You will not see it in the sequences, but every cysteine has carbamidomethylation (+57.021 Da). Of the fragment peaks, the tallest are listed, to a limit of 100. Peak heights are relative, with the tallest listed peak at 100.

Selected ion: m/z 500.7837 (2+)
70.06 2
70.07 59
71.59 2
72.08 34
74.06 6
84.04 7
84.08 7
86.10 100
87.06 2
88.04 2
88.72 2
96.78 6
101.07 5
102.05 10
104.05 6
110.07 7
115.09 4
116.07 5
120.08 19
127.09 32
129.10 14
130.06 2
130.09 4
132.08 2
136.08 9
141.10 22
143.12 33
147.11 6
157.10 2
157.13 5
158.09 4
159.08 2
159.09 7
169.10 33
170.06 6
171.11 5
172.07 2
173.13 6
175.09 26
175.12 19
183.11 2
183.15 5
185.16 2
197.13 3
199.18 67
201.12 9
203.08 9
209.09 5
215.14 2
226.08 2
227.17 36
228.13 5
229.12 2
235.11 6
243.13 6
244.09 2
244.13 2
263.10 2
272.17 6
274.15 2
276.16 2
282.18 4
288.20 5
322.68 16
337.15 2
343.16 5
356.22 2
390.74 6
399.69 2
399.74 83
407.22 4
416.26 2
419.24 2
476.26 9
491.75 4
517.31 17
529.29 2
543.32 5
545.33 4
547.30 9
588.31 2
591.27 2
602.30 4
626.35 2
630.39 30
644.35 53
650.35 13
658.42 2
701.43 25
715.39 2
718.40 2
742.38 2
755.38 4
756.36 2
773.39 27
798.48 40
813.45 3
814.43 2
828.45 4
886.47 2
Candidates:
  AMPALTQLR | almost certain
Modifications: none; Calculated mass: 999.5535 Da; Intensity explained: 41%; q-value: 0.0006; Measured neutral mass: 999.553 Da; Order not shown by the fragments: A1-M2
Identified fragments:
70.07,imm(P)
74.06,imm(T)
84.04,imm(Q-NH3)
86.10,imm(L/I)
101.07,imm(Q)
104.05,imm(M)
158.09,y1-NH3
175.09,a2
175.12,y1
203.08,b2
282.18,PAL internal
288.20,y2
390.74,y7-H2O 2+
399.74,y7 2+
416.26,y3
517.31,y4
630.39,y5
701.43,y6
798.48,y7
Likely also present: LIEPAGFRP, charge 2, m/z 500.28; its peaks: y1 116.07, b2 227.17, y2 272.17, b3 356.22, y3 419.24, y4 476.26, y5 547.30, y6 644.35, y7 773.39, y8 886.47

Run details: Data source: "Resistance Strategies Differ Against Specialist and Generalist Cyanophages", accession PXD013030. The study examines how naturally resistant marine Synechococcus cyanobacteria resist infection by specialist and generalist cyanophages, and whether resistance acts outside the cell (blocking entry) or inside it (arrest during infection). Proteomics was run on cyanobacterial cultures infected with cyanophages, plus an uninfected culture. The sample: organism: Synechococcus; treatment: cyanophage infection. Protein digestion was performed with trypsin. Measured on Q Exactive (HCD).